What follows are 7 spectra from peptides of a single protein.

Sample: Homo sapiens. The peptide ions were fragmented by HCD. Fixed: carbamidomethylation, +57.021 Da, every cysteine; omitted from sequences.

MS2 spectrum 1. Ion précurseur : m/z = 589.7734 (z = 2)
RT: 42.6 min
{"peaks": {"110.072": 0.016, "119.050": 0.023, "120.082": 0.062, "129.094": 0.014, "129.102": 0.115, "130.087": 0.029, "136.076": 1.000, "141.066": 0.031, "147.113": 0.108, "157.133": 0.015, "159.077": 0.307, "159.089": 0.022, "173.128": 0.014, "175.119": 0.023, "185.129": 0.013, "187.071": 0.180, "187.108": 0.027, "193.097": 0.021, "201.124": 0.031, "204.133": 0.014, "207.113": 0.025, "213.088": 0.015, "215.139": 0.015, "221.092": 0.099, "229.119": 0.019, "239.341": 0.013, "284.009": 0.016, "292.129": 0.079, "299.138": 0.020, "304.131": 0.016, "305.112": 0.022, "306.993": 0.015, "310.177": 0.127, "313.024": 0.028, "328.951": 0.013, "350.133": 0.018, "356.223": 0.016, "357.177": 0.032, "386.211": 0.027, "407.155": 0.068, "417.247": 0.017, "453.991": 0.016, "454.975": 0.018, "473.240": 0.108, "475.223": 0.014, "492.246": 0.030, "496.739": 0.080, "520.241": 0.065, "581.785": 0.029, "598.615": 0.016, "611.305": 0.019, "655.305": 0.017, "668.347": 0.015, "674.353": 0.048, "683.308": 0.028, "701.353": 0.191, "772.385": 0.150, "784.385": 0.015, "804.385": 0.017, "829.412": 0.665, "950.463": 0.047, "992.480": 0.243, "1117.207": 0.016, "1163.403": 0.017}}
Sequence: DAYGALDYYK
P(correct): 0.99
Ion assignments: 147.113 is y_1 +K, 310.177 is y_2 +Y, 473.240 is y_3 +Y, 701.353 is y_5 +LD, 772.385 is y_6 +A, 829.412 is y_7 +G, 992.480 is y_8 +Y, 496.739 is y_8 2+, 187.071 is b_2 +DA, 350.133 is b_3 +Y, 407.155 is b_4 +G, 129.102 is y_1-H2O, 130.087 is y_1-NH3, 159.077 is a_2, 157.133 is AL-CO internal, 185.129 is AL internal, 193.097 is YG-CO internal, 201.124 is LD-CO internal, 221.092 is YG internal, 229.119 is LD internal, 292.129 is AYG internal, 357.177 is GALD internal, 136.076 is imm. Y

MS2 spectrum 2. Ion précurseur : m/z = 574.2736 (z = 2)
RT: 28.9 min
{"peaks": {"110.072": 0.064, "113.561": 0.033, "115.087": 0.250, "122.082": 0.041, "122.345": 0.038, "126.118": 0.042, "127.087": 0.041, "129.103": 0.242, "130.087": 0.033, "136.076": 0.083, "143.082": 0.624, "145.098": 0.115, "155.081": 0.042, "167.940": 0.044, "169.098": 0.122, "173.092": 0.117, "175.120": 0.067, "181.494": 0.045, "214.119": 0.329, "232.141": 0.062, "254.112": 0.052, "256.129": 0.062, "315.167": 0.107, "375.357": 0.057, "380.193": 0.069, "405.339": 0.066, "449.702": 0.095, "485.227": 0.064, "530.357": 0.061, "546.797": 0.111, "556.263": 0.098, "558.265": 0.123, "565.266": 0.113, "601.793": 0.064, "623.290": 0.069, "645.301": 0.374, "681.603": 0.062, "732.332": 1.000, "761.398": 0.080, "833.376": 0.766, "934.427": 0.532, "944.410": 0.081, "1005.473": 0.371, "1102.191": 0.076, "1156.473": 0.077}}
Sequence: AAATTSSYYGR
P(correct): 0.99
Ion assignments: 175.120 is y_1 +R, 232.141 is y_2 +G, 558.265 is y_4 +YY, 645.301 is y_5 +S, 732.332 is y_6 +S, 833.376 is y_7 +T, 934.427 is y_8 +T, 1005.473 is y_9 +A, 143.082 is b_2 +AA, 214.119 is b_3 +A, 315.167 is b_4 +T, 115.087 is a_2, 565.266 is parent-H2O 2+, 145.098 is AT-CO internal, 155.081 is AT-H2O internal, 173.092 is AT internal, 136.076 is imm. Y

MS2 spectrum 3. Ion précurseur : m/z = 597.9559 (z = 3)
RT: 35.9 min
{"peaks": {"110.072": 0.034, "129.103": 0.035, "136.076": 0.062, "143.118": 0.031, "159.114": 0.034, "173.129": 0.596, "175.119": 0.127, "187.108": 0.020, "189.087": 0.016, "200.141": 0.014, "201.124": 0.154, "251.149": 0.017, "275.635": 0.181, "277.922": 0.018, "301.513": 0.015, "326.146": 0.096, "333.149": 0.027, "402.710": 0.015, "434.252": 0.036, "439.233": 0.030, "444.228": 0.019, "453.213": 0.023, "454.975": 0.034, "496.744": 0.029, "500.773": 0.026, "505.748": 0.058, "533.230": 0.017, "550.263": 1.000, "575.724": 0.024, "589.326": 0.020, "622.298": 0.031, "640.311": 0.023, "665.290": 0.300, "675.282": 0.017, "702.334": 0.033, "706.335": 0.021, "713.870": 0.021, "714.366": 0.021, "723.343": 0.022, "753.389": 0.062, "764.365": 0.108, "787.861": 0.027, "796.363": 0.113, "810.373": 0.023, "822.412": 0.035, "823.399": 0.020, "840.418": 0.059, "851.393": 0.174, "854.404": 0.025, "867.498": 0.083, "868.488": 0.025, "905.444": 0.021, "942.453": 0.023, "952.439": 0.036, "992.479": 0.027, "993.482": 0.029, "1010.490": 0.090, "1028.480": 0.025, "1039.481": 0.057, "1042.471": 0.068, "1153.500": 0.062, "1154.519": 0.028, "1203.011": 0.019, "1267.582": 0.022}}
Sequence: TVTSHLNSTSVDPYDR
P(correct): 0.99
Ion assignments: 175.119 is y_1 +R, 453.213 is y_3 +YD, 550.263 is y_4 +P, 275.635 is y_4 2+, 665.290 is y_5 +D, 333.149 is y_5 2+, 764.365 is y_6 +V, 851.393 is y_7 +S, 952.439 is y_8 +T, 1039.481 is y_9 +S, 1153.500 is y_10 +N, 702.334 is y_12 2+ +HL, 796.363 is y_14 2+ +TS, 201.124 is b_2 +TV, 753.389 is b_7, 840.418 is b_8 +S, 533.230 is y_4-NH3, 787.861 is y_14-NH3 2+, 822.412 is b_8-H2O, 823.399 is b_8-NH3, 1010.490 is b_10-H2O, 505.748 is b_10-H2O 2+, 173.129 is a_2, 159.114 is SV-CO internal, 187.108 is SV internal, 189.087 is TS internal, 251.149 is HL internal, 326.146 is TSH internal, 439.233 is TSHL internal, 110.072 is imm. H, 136.076 is imm. Y

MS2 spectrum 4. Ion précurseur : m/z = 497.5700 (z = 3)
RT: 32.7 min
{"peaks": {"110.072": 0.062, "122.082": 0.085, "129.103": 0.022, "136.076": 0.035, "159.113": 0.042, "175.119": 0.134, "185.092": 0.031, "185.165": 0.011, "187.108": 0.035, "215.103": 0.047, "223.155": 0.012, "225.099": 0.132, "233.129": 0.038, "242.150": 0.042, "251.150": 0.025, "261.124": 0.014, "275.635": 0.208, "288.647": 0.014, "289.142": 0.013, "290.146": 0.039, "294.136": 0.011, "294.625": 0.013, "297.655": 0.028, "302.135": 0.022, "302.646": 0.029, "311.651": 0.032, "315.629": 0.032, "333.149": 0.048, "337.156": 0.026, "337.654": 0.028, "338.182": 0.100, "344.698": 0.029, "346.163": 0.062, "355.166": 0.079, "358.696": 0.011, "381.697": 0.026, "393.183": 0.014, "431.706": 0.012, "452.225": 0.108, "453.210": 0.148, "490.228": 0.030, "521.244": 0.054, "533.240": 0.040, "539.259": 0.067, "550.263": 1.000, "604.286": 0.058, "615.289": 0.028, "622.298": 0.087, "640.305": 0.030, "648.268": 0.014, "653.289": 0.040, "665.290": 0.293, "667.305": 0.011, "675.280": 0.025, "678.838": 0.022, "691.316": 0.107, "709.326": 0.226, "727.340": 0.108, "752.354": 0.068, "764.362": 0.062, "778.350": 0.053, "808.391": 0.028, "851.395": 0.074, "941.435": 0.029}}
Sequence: SHLNSTSVDPYDR
P(correct): 0.99
Ion assignments: 175.119 is y_1 +R, 290.146 is y_2 +D, 453.210 is y_3 +Y, 550.263 is y_4 +P, 275.635 is y_4 2+, 665.290 is y_5 +D, 333.149 is y_5 2+, 764.362 is y_6 +V, 851.395 is y_7 +S, 225.099 is b_2 +SH, 338.182 is b_3 +L, 452.225 is b_4 +N, 539.259 is b_5 +S, 640.305 is b_6 +T, 727.340 is b_7 +S, 941.435 is b_9 +VD, 533.240 is y_4-NH3, 648.268 is y_5-NH3, 521.244 is b_5-H2O, 261.124 is b_5-H2O 2+, 622.298 is b_6-H2O, 311.651 is b_6-H2O 2+, 709.326 is b_7-H2O, 355.166 is b_7-H2O 2+, 808.391 is b_8-H2O, 159.113 is SV-CO internal, 187.108 is SV internal, 215.103 is VD internal, 223.155 is HL-CO internal, 251.150 is HL internal, 302.135 is SVD internal, 110.072 is imm. H, 136.076 is imm. Y

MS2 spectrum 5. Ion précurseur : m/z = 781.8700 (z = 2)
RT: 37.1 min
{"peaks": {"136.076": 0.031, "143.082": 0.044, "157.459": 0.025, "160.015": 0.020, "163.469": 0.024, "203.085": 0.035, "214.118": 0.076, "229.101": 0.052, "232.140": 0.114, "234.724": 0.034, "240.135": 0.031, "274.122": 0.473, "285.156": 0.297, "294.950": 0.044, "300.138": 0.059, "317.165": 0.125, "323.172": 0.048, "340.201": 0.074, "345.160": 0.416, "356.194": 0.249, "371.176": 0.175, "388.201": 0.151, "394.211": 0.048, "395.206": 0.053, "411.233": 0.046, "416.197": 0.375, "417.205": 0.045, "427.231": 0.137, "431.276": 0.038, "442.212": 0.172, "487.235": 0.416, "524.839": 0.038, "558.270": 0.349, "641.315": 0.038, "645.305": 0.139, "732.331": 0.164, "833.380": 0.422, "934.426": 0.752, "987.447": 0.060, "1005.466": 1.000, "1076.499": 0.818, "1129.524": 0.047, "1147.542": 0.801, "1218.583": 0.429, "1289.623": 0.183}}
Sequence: AAMAAAAATTSSYYGR
P(correct): 0.99
Ion assignments: 232.140 is y_2 +GR, 395.206 is y_3 +Y, 645.305 is y_5 +SY, 732.331 is y_6 +S, 833.380 is y_7 +T, 934.426 is y_8 +T, 1076.499 is y_10 +AA, 1147.542 is y_11 +A, 1218.583 is y_12 +A, 1289.623 is y_13 +A, 143.082 is b_2 +AA, 274.122 is b_3 +M, 345.160 is b_4 +A, 416.197 is b_5 +A, 487.235 is b_6 +A, 558.270 is b_7 +A, 1005.466 is b_12, 1129.524 is y_11-H2O, 987.447 is b_12-H2O, 317.165 is a_4, 388.201 is a_5, 203.085 is AM internal, 214.118 is AAA internal, 285.156 is AAAA internal, 136.076 is imm. Y

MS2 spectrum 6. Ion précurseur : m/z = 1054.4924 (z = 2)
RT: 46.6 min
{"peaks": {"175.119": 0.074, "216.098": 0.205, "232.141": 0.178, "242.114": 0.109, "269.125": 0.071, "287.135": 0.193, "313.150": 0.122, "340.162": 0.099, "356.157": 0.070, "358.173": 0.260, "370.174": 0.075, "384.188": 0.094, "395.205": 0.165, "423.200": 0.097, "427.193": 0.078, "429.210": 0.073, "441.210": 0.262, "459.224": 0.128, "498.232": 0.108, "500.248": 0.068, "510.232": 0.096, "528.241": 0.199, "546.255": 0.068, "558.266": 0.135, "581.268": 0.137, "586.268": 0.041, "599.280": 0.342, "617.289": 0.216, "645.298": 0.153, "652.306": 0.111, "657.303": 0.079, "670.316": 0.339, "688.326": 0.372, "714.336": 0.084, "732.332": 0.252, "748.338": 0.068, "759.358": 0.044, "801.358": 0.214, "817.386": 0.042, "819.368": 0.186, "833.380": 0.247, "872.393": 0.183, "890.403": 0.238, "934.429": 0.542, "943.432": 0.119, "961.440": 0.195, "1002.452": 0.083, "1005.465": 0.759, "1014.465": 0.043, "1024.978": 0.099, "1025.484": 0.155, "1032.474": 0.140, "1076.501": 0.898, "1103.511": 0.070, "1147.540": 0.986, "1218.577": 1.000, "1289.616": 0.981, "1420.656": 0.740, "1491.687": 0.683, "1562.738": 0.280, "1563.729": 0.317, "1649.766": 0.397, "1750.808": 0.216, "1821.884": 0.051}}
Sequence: SGAAATSAAMAAAAATTSSYYGR
P(correct): 0.99
Ion assignments: 175.119 is y_1 +R, 232.141 is y_2 +G, 395.205 is y_3 +Y, 558.266 is y_4 +Y, 645.298 is y_5 +S, 732.332 is y_6 +S, 833.380 is y_7 +T, 934.429 is y_8 +T, 1005.465 is y_9 +A, 1076.501 is y_10 +A, 1147.540 is y_11 +A, 1218.577 is y_12 +A, 1289.616 is y_13 +A, 1420.656 is y_14 +M, 1491.687 is y_15 +A, 1562.738 is y_16 +A, 1649.766 is y_17 +S, 1750.808 is y_18 +T, 216.098 is b_3 +SGA, 287.135 is b_4 +A, 358.173 is b_5 +A, 459.224 is b_6 +T, 546.255 is b_7 +S, 617.289 is b_8 +A, 688.326 is b_9 +A, 819.368 is b_10 +M, 890.403 is b_11 +A, 961.440 is b_12 +A, 1032.474 is b_13 +A, 1103.511 is b_14 +A, 1002.452 is y_22-NH3 2+, 269.125 is b_4-H2O, 340.162 is b_5-H2O, 441.210 is b_6-H2O, 528.241 is b_7-H2O, 599.280 is b_8-H2O, 670.316 is b_9-H2O, 801.358 is b_10-H2O, 872.393 is b_11-H2O, 943.432 is b_12-H2O, 1014.465 is b_13-H2O, 1563.729 is y_16 isotope

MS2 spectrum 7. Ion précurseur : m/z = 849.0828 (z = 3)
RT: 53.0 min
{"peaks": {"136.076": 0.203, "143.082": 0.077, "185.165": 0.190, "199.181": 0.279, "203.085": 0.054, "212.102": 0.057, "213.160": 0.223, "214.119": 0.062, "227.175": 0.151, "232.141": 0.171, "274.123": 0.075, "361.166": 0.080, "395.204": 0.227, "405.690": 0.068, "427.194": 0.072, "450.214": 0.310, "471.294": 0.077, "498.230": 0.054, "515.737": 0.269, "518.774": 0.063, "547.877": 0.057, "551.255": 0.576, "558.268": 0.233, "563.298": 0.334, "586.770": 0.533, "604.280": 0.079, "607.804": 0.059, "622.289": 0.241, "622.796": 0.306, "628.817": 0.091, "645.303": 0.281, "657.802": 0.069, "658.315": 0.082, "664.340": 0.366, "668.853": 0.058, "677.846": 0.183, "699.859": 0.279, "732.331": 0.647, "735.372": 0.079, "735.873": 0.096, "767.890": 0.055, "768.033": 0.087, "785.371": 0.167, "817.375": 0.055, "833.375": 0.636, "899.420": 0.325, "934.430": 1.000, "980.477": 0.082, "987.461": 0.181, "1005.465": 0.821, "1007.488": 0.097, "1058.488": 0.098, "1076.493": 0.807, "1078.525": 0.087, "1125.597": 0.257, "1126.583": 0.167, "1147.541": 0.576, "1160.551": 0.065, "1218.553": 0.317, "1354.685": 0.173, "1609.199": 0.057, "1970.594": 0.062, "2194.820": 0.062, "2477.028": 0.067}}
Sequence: LLPNSGAAATSAAMAAAAATTSSYYGR
P(correct): 0.99
Ion assignments: 232.141 is y_2 +GR, 395.204 is y_3 +Y, 558.268 is y_4 +Y, 645.303 is y_5 +S, 732.331 is y_6 +S, 833.375 is y_7 +T, 934.430 is y_8 +T, 1005.465 is y_9 +A, 1076.493 is y_10 +A, 1147.541 is y_11 +A, 227.175 is b_2 +LL, 1125.597 is b_13, 987.461 is y_9-H2O, 1058.488 is y_10-H2O, 199.181 is a_2, 143.082 is AA internal, 203.085 is AM internal, 212.102 is PN internal, 214.119 is AAA internal, 274.123 is AAM internal, 427.194 is PNSGA internal, 498.230 is PNSGAA internal, 136.076 is imm. Y

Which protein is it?
RNA-binding protein 4B (RBM4B, Q9BQ04).

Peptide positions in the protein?
DAYGALDYYK (213-222), TVTSHLNSTSVDPYDR (258-273), SHLNSTSVDPYDR (261-273), LLPNSGAAATSAAMAAAAATTSSYYGR (275-301), SGAAATSAAMAAAAATTSSYYGR (279-301), AAMAAAAATTSSYYGR (286-301), AAATTSSYYGR (291-301).

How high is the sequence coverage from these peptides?
Residues covered: 53; residues in the protein: 359; coverage: 15%.